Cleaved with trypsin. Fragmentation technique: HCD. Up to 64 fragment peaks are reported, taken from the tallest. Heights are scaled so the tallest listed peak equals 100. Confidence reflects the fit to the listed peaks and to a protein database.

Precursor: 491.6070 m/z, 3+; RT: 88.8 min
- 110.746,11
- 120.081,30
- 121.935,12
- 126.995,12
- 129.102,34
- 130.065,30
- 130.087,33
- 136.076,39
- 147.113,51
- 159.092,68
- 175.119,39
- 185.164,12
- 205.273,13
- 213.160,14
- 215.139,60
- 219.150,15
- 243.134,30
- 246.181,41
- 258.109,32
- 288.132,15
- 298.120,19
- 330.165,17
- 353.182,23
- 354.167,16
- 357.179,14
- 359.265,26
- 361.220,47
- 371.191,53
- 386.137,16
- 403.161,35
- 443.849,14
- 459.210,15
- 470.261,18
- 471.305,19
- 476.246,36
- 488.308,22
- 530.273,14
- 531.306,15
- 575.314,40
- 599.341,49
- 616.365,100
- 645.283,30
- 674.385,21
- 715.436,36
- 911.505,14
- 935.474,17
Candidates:
1. LEWTDLVQELVK (0.99)
Modified residues: none | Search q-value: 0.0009 | Observed mass: 1471.799 Da | Order not shown by the fragments: L1-E2, W3-D5
Interpreted peaks: y_1-H2O (129.102); y_1-NH3 (130.087); y_1 (147.113); imm. W (159.092); int. LV-CO (185.164); int. LV (213.160); a_2 (215.139); b_2 (243.134); y_2 (246.181); int. QE (258.109); int. WT (288.132); int. TDL (330.165); int. QEL-H2O (353.182); int. VQE (357.179); y_3 (359.265); int. QEL (371.191); int. WTD (403.161); int. LVQE (470.261); y_4 (488.308); y_5-NH3 (599.341); y_5 (616.365); b_5 (645.283); y_6 (715.436)